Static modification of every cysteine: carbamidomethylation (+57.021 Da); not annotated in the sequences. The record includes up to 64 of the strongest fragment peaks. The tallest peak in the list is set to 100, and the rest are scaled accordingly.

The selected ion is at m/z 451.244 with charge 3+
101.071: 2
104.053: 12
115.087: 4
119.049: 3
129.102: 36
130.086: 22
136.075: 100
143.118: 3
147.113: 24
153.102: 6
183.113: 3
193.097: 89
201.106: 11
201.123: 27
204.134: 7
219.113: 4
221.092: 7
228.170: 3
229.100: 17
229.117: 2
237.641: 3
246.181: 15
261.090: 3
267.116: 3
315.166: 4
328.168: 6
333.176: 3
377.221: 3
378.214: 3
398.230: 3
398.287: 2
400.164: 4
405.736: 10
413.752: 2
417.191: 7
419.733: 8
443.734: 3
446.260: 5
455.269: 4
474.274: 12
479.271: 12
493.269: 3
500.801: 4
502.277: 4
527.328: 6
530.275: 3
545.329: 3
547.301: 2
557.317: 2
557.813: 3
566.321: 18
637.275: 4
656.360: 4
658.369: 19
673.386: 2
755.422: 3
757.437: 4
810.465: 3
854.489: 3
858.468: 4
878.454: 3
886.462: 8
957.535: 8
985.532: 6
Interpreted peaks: y1 = 147.113; y2 = 246.181; y3 = 377.221; y4 = 474.274; y4(2+) = 237.641; y8(2+) = 500.801; y9(2+) = 566.321; b2 = 221.092; b5 = 637.275; b7 = 878.454; y1-18 = 129.102; y1-17 = 130.086; y2-18 = 228.170; y9-18(2+) = 557.317; y9-17(2+) = 557.813; a2 = 193.097; internal PM-28 = 201.106; internal PM = 229.100; internal ME = 261.090; internal PMV = 328.168; internal RIK = 398.287; internal MER = 417.191; internal ERIK = 527.328; internal MERI = 530.275; immonium M = 104.053; immonium Y = 136.075
First choice: GYMERIKPMVK (prob. 0.99)
Modifications: none; Bonds covered: 7 of 10; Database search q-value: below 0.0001; Source protein: Adenylosuccinate synthetase isozyme 2 (Adss2, P46664); Protein positions: 222-232; Protein's organism: Mus musculus; Precursor neutral mass: 1350.710 Da

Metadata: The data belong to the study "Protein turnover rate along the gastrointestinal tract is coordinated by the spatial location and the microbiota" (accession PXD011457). The specimen is from Mus musculus. Sample details: fraction: SAX fraction pH 11. The proteins underwent trypsin digestion. The method of fragmentation was HCD.